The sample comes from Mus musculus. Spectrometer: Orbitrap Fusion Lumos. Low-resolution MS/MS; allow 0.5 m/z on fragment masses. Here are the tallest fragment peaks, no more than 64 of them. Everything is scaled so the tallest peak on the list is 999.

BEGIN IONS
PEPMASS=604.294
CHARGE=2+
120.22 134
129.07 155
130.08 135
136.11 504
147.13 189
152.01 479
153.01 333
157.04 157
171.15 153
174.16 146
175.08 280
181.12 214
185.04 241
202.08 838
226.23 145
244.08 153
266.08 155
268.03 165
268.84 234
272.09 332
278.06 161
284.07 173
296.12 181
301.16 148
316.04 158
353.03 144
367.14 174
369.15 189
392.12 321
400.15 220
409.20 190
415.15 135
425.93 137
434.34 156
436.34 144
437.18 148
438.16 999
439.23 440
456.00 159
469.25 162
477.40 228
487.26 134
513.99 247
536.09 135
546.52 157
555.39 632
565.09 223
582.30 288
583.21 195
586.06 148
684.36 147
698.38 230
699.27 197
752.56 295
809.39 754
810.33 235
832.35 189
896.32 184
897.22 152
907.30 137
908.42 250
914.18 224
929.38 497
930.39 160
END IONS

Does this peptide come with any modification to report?
Yes, the peptide has phosphorylation on S8.

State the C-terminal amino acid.
Arginine, symbol R.

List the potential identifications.
SNVGGLLS(ph)PQR, 0.99

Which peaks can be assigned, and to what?
175.08: y1 | 400.15: y3 | 425.93: y7^2+ | 907.30: y8 | 202.08: b2 | 301.16: b3 | 415.15: b5 | 157.04: y1-H2O | 469.25: y4-H3PO4 | 582.30: y5-H3PO4 | 752.56: y7-H3PO4 | 832.35: y7-H2O | 809.39: y8-H3PO4 | 908.42: y9-H3PO4 | 185.04: b2-NH3 | 284.07: b3-NH3 | 174.16: a2 | 555.39: parent-H3PO4^2+ | 810.33: y8-H3PO4 isotope

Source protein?
Protein phosphatase EYA3 (Eya3, P97480), residues 368 to 378.